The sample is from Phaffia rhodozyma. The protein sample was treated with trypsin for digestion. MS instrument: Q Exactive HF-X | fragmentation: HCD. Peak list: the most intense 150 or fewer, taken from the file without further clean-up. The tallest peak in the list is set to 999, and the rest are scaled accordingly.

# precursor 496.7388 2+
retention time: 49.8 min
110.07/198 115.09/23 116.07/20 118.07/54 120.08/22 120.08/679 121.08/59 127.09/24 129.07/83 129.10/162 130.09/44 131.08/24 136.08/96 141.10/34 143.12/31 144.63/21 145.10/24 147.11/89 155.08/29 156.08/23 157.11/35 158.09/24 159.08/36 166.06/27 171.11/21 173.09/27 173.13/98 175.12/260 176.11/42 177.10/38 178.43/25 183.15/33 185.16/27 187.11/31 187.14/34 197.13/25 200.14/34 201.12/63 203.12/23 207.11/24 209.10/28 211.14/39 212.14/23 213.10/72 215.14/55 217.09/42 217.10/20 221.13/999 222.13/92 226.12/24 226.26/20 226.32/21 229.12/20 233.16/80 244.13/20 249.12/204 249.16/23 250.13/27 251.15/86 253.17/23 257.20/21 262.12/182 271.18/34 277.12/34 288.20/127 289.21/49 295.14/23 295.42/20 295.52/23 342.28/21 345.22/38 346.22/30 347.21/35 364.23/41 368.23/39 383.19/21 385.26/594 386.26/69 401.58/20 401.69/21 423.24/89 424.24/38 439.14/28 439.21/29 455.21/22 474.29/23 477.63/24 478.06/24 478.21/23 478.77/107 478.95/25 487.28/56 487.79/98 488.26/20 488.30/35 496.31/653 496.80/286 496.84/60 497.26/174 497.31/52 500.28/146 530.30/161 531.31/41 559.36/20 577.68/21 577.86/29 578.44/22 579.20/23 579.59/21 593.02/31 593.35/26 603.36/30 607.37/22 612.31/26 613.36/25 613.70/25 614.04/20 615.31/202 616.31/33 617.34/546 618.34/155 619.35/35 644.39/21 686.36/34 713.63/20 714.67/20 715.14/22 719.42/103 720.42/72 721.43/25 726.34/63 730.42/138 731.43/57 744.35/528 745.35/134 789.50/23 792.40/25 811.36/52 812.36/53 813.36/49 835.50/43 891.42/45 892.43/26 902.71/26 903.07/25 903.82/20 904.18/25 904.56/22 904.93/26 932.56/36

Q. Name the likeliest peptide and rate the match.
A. TFEDDPLR
How sure: secure, 99%

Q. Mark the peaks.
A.
* 175.12 = y1
* 288.20 = y2
* 385.26 = y3
* 500.28 = y4
* 615.31 = y5
* 744.35 = y6
* 891.42 = y7
* 249.12 = b2
* 157.11 = y1-H2O
* 158.09 = y1-NH3
* 271.18 = y2-NH3
* 368.23 = y3-NH3
* 726.34 = y6-H2O
* 221.13 = a2
* 183.15 = int. PL-CO
* 211.14 = int. PL
* 277.12 = int. FE
* 120.08 = Imm-F
* 121.08 = Imm-F iso1
* 222.13 = a2 iso1
* 250.13 = b2 iso1
* 289.21 = y2 iso1
* 386.26 = y3 iso1
* 616.31 = y5 iso1
* 745.35 = y6 iso1
* 892.43 = y7 iso1

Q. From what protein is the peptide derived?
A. tRNA nucleotidyltransferase/poly(A) polymerase (A0A0F7SRI2), residues 234 to 241.

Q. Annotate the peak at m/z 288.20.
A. m/z 288.20 is labelled y2, which refers to the last 2 residues (LR), charge 1+.

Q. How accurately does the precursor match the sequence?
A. Against the calculated m/z of 496.7378, the error is +2.0 ppm.

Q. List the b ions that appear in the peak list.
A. b2.